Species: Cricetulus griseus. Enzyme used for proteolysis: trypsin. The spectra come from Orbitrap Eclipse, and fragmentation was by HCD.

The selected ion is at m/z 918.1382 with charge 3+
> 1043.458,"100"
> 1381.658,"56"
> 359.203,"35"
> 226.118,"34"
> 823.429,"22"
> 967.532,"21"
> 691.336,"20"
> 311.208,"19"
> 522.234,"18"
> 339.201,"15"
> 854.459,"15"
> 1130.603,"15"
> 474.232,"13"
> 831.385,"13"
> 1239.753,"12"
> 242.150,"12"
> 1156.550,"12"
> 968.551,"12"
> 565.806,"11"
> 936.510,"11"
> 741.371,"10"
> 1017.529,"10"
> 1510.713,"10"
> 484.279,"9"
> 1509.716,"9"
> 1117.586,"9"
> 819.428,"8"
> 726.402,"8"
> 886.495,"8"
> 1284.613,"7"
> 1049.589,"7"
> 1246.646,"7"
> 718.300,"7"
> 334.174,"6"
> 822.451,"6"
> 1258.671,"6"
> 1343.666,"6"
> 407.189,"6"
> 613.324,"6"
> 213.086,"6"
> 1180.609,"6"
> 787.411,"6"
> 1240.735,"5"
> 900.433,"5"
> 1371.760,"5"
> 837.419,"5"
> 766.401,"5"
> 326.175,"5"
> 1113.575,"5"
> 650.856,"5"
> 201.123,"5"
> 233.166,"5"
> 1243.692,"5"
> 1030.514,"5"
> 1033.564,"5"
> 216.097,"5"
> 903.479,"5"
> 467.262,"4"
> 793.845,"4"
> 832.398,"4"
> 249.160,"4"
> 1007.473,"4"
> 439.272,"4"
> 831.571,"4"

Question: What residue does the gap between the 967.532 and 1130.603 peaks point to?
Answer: gap=163.071; residue=tyrosine (Y); residue mass=163.063

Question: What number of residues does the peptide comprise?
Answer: Residue count: 26.

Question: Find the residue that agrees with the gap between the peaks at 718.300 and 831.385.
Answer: Measured gap 113.085 versus residue mass 113.084: a match to leucine or isoleucine (L/I).

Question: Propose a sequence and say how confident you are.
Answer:
* LQAGEELLLYLGAPGAIPDLEDDPSR, secure, 99%

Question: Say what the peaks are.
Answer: {"y3": 359.203, "y4": 474.232, "y6": 718.300, "y7": 831.385, "y9": 1043.458, "y9^2": 522.234, "y10": 1156.550, "y12": 1284.613, "y13": 1381.658, "y13^2": 691.336, "y15": 1509.716, "b2": 242.150, "b7": 741.371, "b8": 854.459, "b9": 967.532, "b10": 1130.603, "b11": 1243.692, "b13": 1371.760, "y7-H2O^2": 407.189, "b10-NH3": 1113.575, "int(PD)": 213.086, "int(GAP)": 226.118, "int(YLG)": 334.174, "int(LGAP)": 339.201, "y15 13C": 1510.713}

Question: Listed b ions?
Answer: b2, b7, b8, b9, b10, b11 and b13.

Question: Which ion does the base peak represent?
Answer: m/z 1043.458 is identified as y9, representing the last 9 residues (PDLEDDPSR), charge 1+.